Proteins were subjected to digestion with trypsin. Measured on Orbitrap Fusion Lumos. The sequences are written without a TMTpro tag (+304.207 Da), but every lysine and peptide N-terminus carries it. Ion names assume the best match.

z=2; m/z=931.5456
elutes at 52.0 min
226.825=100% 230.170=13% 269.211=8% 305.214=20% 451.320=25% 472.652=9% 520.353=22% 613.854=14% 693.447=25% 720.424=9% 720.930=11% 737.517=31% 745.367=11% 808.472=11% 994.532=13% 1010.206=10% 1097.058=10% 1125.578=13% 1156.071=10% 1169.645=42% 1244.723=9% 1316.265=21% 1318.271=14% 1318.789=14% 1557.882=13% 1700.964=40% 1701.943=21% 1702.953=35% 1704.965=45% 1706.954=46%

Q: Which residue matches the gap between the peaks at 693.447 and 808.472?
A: The two peaks differ by 115.025; this matches aspartate (D), residue mass 115.027.

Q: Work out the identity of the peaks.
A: 305.214 [intact tag]; 451.320 [y1]; 693.447 [y3]; 737.517 [b1]; 808.472 [y4]; 994.532 [y6]; 1125.578 [y7]; 1169.645 [b5]

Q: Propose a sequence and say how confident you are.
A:
#1 KMGEDLEK (high)

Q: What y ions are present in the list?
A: y1, y3, y4, y6 and y7.